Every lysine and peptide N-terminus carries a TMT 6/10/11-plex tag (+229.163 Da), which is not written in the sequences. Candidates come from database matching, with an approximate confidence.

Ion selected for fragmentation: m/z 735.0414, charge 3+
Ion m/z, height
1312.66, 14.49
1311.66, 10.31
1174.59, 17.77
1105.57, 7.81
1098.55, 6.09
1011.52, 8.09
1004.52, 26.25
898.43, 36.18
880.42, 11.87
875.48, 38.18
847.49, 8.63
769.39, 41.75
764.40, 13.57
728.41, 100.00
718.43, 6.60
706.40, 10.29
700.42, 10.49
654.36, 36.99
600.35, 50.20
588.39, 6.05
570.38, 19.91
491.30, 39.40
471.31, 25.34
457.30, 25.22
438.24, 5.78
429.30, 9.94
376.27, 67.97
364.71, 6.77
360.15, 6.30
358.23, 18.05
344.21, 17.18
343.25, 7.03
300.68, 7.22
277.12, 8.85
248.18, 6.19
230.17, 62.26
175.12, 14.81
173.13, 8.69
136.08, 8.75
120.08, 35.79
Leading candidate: QLEQFETSLEDYDK (confidence 99%)
Calculated monoisotopic mass: 2202.1098 Da
Precursor error: -3.4 ppm
Protein: Autophagy-related protein 13 homolog (Atg13, Q9VHR6)
Position in protein: 485-498
Taxon: Drosophila melanogaster
Ions assigned: immonium F at 120.08; immonium Y at 136.08; whole tag at 230.17; internal FE at 277.12; b1 at 358.23; y1 at 376.27; b2 at 471.31; y2 at 491.30; b3 at 600.35; y3 at 654.36; a4 at 700.42; b4 at 728.41; y4 at 769.39; a5 at 847.49; b5 at 875.48; y5-H2O at 880.42; y5 at 898.43; b6 at 1004.52; y6 at 1011.52; y7 at 1098.55; b7 at 1105.57; b8-H2O at 1174.59

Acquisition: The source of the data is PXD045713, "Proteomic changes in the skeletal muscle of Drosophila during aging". Sample origin: Drosophila melanogaster. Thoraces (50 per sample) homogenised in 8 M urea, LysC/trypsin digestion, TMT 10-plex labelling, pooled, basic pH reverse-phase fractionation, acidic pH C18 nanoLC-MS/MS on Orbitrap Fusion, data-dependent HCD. Conditions of this sample: run type: fraction series; strain: w1118; material: thorax (skeletal muscle), male; mixed conditions: age 1 week and 8 weeks; fraction: 5. Peptides were generated by digestion with trypsin. MS instrument: Orbitrap Fusion | fragmentation: HCD.